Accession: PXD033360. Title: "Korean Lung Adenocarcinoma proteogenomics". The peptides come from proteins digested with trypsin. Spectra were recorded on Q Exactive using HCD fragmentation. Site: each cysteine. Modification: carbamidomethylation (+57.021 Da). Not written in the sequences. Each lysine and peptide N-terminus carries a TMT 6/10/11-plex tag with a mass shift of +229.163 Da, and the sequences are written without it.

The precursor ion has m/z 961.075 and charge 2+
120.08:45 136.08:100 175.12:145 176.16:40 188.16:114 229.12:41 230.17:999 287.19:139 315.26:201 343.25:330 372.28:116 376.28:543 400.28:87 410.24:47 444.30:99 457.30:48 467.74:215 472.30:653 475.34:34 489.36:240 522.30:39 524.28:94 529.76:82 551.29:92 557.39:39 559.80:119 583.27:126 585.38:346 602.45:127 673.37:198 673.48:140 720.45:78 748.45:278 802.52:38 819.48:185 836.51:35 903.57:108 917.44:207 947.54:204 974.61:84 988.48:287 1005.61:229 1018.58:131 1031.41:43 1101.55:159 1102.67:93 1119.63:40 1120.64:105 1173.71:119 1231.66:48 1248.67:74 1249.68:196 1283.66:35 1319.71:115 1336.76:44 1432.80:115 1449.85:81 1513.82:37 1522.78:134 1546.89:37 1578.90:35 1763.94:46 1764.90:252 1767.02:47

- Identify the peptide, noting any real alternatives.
  LELYAQATEALLK
P(correct): 99%

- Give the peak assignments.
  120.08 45 unassigned
136.08 100 immonium Y
175.12 145 unassigned
176.16 40 unassigned
188.16 114 unassigned
229.12 41 unassigned
230.17 999 intact tag
287.19 139 unassigned
315.26 201 a1
343.25 330 b1
372.28 116 unassigned
376.28 543 y1
400.28 87 unassigned
410.24 47 unassigned
444.30 99 a2
457.30 48 unassigned
467.74 215 unassigned
472.30 653 b2
475.34 34 unassigned
489.36 240 y2
522.30 39 unassigned
524.28 94 unassigned
529.76 82 unassigned
551.29 92 unassigned
557.39 39 a3
559.80 119 unassigned
583.27 126 unassigned
585.38 346 b3
602.45 127 y3
673.37 198 unassigned
673.48 140 y4
720.45 78 a4
748.45 278 b4
802.52 38 y5
819.48 185 b5
836.51 35 unassigned
903.57 108 y6
917.44 207 unassigned
947.54 204 b6
974.61 84 y7
988.48 287 unassigned
1005.61 229 unassigned
1018.58 131 b7
1031.41 43 unassigned
1101.55 159 unassigned
1102.67 93 y8
1119.63 40 b8
1120.64 105 unassigned
1173.71 119 y9
1231.66 48 unassigned
1248.67 74 b9
1249.68 196 unassigned
1283.66 35 unassigned
1319.71 115 b10
1336.76 44 y10
1432.80 115 b11
1449.85 81 y11
1513.82 37 unassigned
1522.78 134 unassigned
1546.89 37 unassigned
1578.90 35 y12
1763.94 46 unassigned
1764.90 252 unassigned
1767.02 47 unassigned
Likely co-fragmented peptide: GLGTDEDAIISVLAYR (2+, m/z 961.53): 175.12 = y1; 400.28 = b2; 457.30 = b3; 522.30 = y4; 673.37 = b5; 917.44 = b7; 988.48 = b8; 1005.61 = y9; 1120.64 = y10; 1249.68 = y11; 1522.78 = y14